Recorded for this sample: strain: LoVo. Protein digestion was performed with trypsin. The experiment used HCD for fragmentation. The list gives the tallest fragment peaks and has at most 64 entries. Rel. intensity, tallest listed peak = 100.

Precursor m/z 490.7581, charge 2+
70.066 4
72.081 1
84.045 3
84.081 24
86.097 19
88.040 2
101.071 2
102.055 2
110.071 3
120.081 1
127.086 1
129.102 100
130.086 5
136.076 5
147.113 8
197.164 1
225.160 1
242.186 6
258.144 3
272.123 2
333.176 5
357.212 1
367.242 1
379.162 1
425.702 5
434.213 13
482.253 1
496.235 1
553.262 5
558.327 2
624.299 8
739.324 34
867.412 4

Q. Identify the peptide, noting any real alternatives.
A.
1. LKDAGYGEK, high

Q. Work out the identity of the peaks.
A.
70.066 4 ?
72.081 1 ?
84.045 3 Imm-E-H2O
84.081 24 Imm-K-NH3
86.097 19 Imm-L/I
88.040 2 Imm-D
101.071 2 ?
102.055 2 Imm-E
110.071 3 ?
120.081 1 ?
127.086 1 ?
129.102 100 y1-H2O
130.086 5 y1-NH3
136.076 5 Imm-Y
147.113 8 y1
197.164 1 ?
225.160 1 b2-NH3
242.186 6 b2
258.144 3 y2-H2O
272.123 2 ?
333.176 5 y3
357.212 1 b3
367.242 1 ?
379.162 1 ?
425.702 5 y8-NH3(2+)
434.213 13 y8(2+)
482.253 1 ?
496.235 1 y4
553.262 5 y5
558.327 2 ?
624.299 8 y6
739.324 34 y7
867.412 4 y8

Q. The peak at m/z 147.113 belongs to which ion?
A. The peak at m/z 147.113 comes from y1, that is, the last residue (K), charge 1+.